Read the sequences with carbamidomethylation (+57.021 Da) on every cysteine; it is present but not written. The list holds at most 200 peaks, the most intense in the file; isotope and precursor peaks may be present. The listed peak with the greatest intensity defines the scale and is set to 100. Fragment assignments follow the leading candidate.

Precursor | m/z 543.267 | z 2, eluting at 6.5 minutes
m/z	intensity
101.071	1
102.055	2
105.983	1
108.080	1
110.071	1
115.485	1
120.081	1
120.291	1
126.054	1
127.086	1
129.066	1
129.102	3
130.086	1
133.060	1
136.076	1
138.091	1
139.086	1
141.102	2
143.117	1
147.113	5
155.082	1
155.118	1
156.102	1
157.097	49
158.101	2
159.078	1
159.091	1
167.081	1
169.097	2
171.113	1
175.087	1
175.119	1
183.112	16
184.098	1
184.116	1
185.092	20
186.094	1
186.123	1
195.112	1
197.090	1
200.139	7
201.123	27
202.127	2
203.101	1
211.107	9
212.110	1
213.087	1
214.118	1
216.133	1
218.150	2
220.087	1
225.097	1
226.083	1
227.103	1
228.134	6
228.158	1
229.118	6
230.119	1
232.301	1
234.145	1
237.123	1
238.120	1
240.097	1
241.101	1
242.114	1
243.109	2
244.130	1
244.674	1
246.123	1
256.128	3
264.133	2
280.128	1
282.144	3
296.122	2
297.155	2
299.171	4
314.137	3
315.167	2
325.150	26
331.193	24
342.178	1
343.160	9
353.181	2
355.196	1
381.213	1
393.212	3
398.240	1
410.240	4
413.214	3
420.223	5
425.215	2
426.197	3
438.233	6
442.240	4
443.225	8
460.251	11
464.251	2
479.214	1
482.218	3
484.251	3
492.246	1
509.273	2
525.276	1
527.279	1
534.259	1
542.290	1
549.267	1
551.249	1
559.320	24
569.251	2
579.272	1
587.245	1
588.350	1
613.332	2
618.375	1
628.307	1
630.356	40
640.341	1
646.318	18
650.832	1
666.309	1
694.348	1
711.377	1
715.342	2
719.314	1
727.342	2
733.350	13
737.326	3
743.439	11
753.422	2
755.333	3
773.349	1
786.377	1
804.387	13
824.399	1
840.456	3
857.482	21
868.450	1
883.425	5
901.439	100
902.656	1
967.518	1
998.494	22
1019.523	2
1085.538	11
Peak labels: imm(E) = 102.055, y1-18 = 129.102, y1-17 = 130.086, internal PA-28 = 141.102, y1 = 147.113, a2 = 157.097, a2 M+1 = 158.101, internal AS = 159.078, imm(W) = 159.091, b2-18 = 167.081, internal PA = 169.097, b2 = 185.092, b2 M+1 = 186.094, internal PP = 195.112, internal PE = 227.103, internal PAS-18 = 238.120, internal PAS = 256.128, b3-18 = 264.133, b3 = 282.144, b4 = 353.181, y3 = 420.223, prec-18^2 = 534.259, y4 = 549.267, internal PASPES = 569.251, internal PPASPE = 579.272, y5-18 = 628.307, y5 = 646.318, b7 = 666.309, y6-18 = 715.342, y6 = 733.350, y7-18 = 786.377, y7 = 804.387, y8-18 = 883.425, y8 = 901.439, y9 = 998.494
Call: SPPASPESWK (firm, 99%)
Share of listed intensity explained: 44% | Backbone bonds with an ion: 8 of 9 | Precursor neutral mass: 1084.519 Da | Stretches of unproven order: S8-W9

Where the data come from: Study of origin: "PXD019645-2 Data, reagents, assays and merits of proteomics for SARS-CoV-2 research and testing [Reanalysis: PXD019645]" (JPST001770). The protease used was trypsin. The instrument used was Orbitrap Fusion Lumos.